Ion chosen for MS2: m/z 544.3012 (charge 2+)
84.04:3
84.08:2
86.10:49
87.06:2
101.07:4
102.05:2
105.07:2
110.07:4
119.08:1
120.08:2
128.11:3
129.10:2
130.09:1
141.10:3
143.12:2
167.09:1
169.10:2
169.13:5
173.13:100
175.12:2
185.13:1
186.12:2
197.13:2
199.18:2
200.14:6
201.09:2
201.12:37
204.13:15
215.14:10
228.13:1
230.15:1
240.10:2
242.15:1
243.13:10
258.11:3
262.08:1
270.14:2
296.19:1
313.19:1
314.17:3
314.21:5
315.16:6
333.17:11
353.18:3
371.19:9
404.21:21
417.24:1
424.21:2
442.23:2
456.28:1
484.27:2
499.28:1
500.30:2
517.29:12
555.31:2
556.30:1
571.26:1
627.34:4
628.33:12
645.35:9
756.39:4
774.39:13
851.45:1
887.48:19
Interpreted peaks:
| m/z | ion |
|---|---|
| 204.13 | y1 |
| 333.17 | y2 |
| 404.21 | y3 |
| 517.29 | y4 |
| 645.35 | y5 |
| 774.39 | y6 |
| 887.48 | y7 |
| 201.12 | b2 |
| 314.21 | b3 |
| 186.12 | y1-H2O |
| 315.16 | y2-H2O |
| 627.34 | y5-H2O |
| 628.33 | y5-NH3 |
| 314.17 | y5-H2O²⁺ |
| 756.39 | y6-H2O |
| 296.19 | b3-H2O |
| 173.13 | a2 |
| 185.13 | LA internal |
| 201.09 | AE internal |
| 215.14 | LE-CO internal |
| 240.10 | EQ-H2O internal |
| 242.15 | QL internal |
| 243.13 | LE internal |
| 258.11 | EQ internal |
| 313.19 | QLA internal |
| 353.18 | LEQ-H2O internal |
| 371.19 | LEQ internal |
| 442.23 | EQLA internal |
| 484.27 | ILEQ internal |
| 84.04 | imm. E-H2O |
| 86.10 | imm. L/I |
| 101.07 | imm. Q |
| 102.05 | imm. E |
Rank 1: SILEQLAEK[Carbamidomethyl]
Conf.: 45%
Next best: SILEQLAE[Carbamidomethyl]K - 25%
The peaks do not settle the modification site.

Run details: The biological source of the sample is Homo sapiens. The sample: strain: HepG2; material: cell lysate; genotype: stable expression of FLAG-tagged CAD; treatment: pull-down with bait FLAG-CAD; extract: anti-FLAG M2 affinity purification, on-bead tryptic digest. The protein sample was treated with trypsin for digestion. Peptides were fragmented with HCD and the spectra were recorded on Q Exactive.